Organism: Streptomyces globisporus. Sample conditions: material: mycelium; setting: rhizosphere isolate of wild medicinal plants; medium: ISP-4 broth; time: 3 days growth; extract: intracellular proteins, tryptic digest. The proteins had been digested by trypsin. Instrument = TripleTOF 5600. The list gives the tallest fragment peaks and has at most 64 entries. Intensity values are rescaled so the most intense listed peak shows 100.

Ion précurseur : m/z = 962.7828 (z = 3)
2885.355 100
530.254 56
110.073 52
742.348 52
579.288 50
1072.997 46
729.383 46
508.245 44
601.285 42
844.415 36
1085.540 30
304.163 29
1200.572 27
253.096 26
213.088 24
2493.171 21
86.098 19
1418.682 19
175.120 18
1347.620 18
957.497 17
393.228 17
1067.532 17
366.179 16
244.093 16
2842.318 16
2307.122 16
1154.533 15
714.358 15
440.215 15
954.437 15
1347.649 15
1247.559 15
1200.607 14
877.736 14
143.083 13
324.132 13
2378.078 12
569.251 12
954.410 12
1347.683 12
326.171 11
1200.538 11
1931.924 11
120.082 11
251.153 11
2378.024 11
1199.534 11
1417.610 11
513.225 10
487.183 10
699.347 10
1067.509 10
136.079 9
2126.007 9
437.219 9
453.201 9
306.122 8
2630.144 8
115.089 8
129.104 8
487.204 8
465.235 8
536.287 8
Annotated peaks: y1 175.120; y2 304.163; y4 530.254; y5 601.285; y6 729.383; y7 844.415; y8 957.497; y9 1085.540; y10 1200.572; y11 1347.649; y12 1418.682; y19²⁺ 1072.997; y20²⁺ 1154.533; y22²⁺ 1247.559; y23³⁺ 877.736; b1 143.083; b3 393.228; b4 508.245; b5 579.288; b6 742.348; b8 954.437; b9 1067.509; y4-NH3 513.225; y9-H2O 1067.532; b24-H2O²⁺ 1347.620; a6 714.358; int. PD 213.088; int. NE 244.093; int. PDL 326.171; int. PDLN 440.215; int. PDLNE 569.251; Imm-L/I 86.098; Imm-H 110.073; Imm-F 120.082
Shortlist:
1) [Carbamyl]-VLHDAYPDLNEASAFDQIDKAPEER: 90%
Mods: carbamylation on the N-terminus; Elemental formula: C125H188N34O45; Calculated monoisotopic mass: 2885.3468 Da; Mass error: -7.0 ppm; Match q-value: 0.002; Species: Streptomyces globisporus